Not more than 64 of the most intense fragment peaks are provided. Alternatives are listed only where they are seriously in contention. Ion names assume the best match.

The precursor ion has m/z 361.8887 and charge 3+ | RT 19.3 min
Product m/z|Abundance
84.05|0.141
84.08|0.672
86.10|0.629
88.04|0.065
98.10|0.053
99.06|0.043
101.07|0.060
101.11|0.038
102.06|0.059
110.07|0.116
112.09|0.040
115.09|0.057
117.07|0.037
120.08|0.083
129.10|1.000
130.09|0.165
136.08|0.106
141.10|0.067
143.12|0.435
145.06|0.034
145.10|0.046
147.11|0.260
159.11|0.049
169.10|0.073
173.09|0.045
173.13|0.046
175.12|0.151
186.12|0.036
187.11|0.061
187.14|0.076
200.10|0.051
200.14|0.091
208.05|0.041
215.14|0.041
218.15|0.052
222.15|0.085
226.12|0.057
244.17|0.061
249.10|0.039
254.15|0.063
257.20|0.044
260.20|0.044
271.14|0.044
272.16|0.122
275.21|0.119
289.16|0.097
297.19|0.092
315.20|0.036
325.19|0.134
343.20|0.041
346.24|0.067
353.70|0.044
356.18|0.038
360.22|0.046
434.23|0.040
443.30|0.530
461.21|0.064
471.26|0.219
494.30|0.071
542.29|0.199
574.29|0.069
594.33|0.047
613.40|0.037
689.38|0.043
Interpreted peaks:
147.11  y(1) +K
275.21  y(2) +K
346.24  y(3) +A
443.30  y(4) +P
222.15  y(4)++
613.40  y(6) +AV
272.16  b(2) +[+57.0215]-IT
343.20  b(3) +A
471.26  b(4) +Q
542.29  b(5) +A
129.10  y(1)-H2O
130.09  y(1)-NH3
257.20  y(2)-H2O
254.15  b(2)-H2O
325.19  b(3)-H2O
143.12  a(1)
244.17  a(2)
315.20  a(3)
141.10  internal PA-CO
145.10  internal TA-CO
169.10  internal PA
173.09  internal TA
200.10  internal AQ
200.14  internal AK
271.14  internal AQA
297.19  internal PAK
84.05  imm Q-NH3
84.08  imm K-NH3
86.10  imm L/I
101.07  imm Q
101.11  imm K
Likeliest peptide: [+57.0215]-ITAQAVPAKK
Est. probability: 0.75
Lower-ranked matches: something unlisted, probability 0.25

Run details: The sample comes from Burkholderia sp. H5.7(2011). The digest was prepared with trypsin. Acquired on Q Exactive.